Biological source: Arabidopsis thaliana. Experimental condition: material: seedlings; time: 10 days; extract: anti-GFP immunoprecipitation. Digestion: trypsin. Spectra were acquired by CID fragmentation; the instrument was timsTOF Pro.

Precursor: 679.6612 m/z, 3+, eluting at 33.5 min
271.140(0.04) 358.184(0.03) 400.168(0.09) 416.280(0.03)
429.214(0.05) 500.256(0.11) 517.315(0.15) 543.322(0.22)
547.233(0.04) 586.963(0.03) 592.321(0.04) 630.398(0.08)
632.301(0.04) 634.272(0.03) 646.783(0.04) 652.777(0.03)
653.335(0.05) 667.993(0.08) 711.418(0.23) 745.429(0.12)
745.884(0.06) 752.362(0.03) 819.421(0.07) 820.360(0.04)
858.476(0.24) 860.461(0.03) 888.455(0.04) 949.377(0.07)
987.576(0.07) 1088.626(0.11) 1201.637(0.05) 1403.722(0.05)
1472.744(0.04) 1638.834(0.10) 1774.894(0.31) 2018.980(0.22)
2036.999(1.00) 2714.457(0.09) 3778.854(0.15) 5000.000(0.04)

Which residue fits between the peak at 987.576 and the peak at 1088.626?
It works out to 101.050, which fits threonine (T) (residue mass 101.048).

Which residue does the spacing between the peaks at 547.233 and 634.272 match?
The spacing comes out at 87.039. That corresponds to serine (S), residue mass 87.032.

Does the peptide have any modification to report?
The answer is no.

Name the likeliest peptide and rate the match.
1) FDHFSEGETKNDLTGLAR [almost certain]

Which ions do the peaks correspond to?
517.315,y5
630.398,y6
745.429,y7
987.576,y9
1088.626,y10
1403.722,y13
745.884,y14^2
819.421,y15^2
1774.894,y16
400.168,b3
547.233,b4
634.272,b5
949.377,b8
646.783,b11^2
1472.744,y14-H2O
2036.999,p